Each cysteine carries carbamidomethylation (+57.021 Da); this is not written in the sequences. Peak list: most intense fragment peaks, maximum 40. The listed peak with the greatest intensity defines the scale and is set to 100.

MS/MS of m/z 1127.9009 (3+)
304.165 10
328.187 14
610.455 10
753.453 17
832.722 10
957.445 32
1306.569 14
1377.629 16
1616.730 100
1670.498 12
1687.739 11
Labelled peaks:
1616.730 y(15)
957.445 y(8)
753.453 b(8)
1377.629 y(12)
1306.569 y(11)
328.187 b(3)
304.165 y(2)
Best candidate: VVEIAAGIVDDEGTVLLAPAAASFDQFSGYAER (confidence 90%)
Modifications: none
Monoisotopic mass: 3380.6776 Da
Explained intensity: 82%
Cleavages seen: 7 of 32
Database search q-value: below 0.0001

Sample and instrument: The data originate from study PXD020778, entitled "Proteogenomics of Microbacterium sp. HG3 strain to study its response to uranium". Source organism: Microbacterium sp. Protease: trypsin. The peptides were measured on Q Exactive HF.